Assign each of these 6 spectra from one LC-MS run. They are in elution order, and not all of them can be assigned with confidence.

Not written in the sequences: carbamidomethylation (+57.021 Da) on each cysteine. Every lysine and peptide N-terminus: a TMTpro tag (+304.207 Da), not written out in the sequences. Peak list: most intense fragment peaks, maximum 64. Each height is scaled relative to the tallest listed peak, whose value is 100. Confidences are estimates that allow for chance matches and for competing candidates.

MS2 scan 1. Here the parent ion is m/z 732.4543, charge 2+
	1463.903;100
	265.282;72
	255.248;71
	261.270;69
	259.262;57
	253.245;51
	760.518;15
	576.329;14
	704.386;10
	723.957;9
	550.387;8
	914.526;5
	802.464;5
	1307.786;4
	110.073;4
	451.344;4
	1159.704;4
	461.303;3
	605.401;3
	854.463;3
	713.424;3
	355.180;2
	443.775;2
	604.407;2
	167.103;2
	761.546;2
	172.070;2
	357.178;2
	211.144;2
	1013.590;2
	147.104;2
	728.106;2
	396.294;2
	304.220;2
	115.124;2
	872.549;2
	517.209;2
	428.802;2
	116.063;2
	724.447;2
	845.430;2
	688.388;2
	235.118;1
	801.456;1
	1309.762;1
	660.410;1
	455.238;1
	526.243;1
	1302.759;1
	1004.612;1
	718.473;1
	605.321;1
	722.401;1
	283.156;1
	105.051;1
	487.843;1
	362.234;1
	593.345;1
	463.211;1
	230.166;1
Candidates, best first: {"GVDQPIVK": "highly likely, 90%"}
Calculated mass: 1462.9005 Da
Explained intensity: 27%
Backbone bonds with an ion: 6 of 7
Protein: 116 kDa U5 small nuclear ribonucleoprotein component (Eftud2, G3HLL4)
Peptide ends: one end was not made by the enzyme
Peak annotations: b1 = 362.234 | b2 = 461.303 | y2 = 550.387 | b3 = 576.329 | b4 = 704.386 | y4 = 760.518 | b6 = 914.526 | b7 = 1013.590 | prec = 1463.903

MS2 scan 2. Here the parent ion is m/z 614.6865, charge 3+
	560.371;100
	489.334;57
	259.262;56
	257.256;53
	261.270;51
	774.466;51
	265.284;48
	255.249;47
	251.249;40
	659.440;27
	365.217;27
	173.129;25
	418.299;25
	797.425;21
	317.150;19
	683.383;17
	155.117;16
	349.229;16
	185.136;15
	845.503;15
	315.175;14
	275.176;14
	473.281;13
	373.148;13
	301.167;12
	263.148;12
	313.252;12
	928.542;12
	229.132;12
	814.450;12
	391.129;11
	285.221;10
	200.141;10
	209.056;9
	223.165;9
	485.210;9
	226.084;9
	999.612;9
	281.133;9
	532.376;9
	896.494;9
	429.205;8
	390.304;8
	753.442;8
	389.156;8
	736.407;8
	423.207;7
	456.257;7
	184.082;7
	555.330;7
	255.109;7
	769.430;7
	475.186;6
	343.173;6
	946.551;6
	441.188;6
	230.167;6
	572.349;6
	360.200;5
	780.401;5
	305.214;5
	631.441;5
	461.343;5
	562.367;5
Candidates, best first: no peptide assigned

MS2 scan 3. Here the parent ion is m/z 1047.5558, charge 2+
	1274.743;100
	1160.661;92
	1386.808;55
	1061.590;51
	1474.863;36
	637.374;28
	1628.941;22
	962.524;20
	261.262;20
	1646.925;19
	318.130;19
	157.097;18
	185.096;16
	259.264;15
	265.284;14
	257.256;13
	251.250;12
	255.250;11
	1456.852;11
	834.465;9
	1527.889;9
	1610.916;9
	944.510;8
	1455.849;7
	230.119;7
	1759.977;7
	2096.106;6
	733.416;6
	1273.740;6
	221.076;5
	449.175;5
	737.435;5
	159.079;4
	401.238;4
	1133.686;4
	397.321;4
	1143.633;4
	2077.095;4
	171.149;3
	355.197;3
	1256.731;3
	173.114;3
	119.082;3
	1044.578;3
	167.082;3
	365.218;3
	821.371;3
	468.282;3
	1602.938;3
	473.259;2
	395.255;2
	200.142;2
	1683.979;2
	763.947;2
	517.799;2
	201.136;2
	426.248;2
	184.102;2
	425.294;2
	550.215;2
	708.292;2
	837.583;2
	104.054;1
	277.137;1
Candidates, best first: {"LNSNTQVVLLSATMPSD": "almost certain, 99%"}
Calculated mass: 2093.0999 Da
Explained intensity: 34%
Backbone bonds with an ion: 11 of 16
Peptide ends: one end was not made by the enzyme
Peak annotations: immonium M = 104.054 | y2 = 221.076 | y3 = 318.130 | y4 = 449.175 | y5 = 550.215 | y7 = 708.292 | b4 = 733.416 | y8 = 821.371 | b5 = 834.465 | b6-H2O = 944.510 | b6 = 962.524 | b7 = 1061.590 | b8-NH3 = 1143.633 | b8 = 1160.661 | b9 = 1273.740 | b11-H2O = 1455.849 | b11-H2O iso1 = 1456.852

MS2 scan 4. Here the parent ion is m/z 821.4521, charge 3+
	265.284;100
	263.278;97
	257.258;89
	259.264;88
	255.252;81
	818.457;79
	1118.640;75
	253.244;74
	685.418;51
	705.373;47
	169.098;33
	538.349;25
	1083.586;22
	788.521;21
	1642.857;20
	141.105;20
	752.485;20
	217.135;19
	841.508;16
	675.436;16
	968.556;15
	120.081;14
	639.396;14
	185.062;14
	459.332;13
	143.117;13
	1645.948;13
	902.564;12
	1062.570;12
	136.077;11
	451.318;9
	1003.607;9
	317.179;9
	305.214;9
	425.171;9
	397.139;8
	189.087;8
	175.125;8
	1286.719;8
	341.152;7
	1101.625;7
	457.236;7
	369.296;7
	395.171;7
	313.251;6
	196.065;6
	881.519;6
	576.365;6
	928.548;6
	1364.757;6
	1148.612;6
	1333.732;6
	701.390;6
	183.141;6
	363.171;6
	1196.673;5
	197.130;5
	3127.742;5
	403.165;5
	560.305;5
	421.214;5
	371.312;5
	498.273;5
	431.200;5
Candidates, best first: {"AVDDIPFGITSNSGVFSK": "almost certain, 99%"}
Calculated mass: 2461.3350 Da
Explained intensity: 20%
Backbone bonds with an ion: 9 of 17
Peptide ends: one end was not made by the enzyme
Peak annotations: immonium F = 120.081 | intact tag = 305.214 | y1 = 451.318 | y2 = 538.349 | y3 = 685.418 | b4 = 705.373 | b5 = 818.457 | y5 = 841.508 | y6 = 928.548 | b7 = 1062.570 | b10 = 1333.732

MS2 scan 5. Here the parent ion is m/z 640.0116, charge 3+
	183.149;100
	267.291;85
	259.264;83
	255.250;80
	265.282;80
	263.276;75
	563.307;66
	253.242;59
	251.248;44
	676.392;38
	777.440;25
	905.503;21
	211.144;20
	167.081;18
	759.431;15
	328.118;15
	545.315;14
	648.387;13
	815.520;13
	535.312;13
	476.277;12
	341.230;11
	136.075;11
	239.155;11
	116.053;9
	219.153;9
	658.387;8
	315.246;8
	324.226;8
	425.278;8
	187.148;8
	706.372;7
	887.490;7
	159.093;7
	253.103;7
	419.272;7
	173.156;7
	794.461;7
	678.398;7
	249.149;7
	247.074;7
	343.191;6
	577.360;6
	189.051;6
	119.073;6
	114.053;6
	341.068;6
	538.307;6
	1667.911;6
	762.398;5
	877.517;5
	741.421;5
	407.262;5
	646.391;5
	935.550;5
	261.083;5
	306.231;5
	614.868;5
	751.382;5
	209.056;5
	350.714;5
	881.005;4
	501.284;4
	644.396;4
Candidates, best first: {"NGSITQIPILTMPND": "more likely than not, 75%"}
Peak annotations: b2 = 476.277 | a3 = 535.312 | b3 = 563.307 | b4-H2O = 658.387 | b4 = 676.392 | b5-H2O = 759.431 | b5 = 777.440 | b6-H2O = 887.490 | b6 = 905.503

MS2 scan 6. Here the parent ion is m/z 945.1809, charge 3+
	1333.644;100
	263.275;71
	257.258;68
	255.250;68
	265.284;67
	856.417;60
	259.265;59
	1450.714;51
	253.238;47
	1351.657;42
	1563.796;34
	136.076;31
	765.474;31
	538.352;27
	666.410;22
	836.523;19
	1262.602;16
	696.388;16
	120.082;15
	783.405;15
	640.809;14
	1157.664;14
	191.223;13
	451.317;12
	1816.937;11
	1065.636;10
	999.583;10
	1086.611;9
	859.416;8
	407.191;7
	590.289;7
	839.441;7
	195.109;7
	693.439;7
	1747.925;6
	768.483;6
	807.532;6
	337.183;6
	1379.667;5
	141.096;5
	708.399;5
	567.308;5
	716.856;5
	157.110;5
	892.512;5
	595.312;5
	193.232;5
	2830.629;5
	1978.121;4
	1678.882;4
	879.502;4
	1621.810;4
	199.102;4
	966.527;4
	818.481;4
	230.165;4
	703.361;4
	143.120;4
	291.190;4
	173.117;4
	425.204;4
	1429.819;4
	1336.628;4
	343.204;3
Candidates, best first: {"DIYCPPETAVLLASYAVQSK": "almost certain, 99%"}
Calculated mass: 2832.5229 Da
Explained intensity: 47%
Backbone bonds with an ion: 14 of 19
Protein: Moesin (Msn, A0A8C2N5H4)
Peptide ends: one end was not made by the enzyme
Peak annotations: immonium Y = 136.076 | int(PPET) = 425.204 | y1 = 451.317 | y2 = 538.352 | int(PPETAV) = 595.312 | y3 = 666.410 | b3 = 696.388 | y4 = 765.474 | y5 = 836.523 | b4 = 856.417 | y14^2 = 892.512 | y6 = 999.583 | y7 = 1086.611 | y8 = 1157.664 | b8-H2O = 1262.602 | b9-H2O = 1333.644 | b9 = 1351.657 | b10 = 1450.714 | b11 = 1563.796 | b13 = 1747.925 | b14-H2O = 1816.937 | y16 = 1978.121

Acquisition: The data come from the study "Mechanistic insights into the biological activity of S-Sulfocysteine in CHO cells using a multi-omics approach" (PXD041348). The sample under study is from Cricetulus griseus. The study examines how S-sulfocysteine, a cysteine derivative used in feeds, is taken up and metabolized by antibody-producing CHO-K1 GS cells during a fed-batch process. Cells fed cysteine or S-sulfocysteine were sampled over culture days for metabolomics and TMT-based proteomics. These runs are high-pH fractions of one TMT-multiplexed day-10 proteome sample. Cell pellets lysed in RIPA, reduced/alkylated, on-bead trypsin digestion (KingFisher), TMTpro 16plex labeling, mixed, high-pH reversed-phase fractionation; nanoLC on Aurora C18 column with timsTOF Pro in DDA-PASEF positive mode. Sample conditions: run type: fraction series; strain: CHO-K1 GS; material: cells; extract: tryptic peptides, high pH reversed-phase fraction; fraction: fraction 3. Protease for the digest: trypsin. The instrument was timsTOF Pro.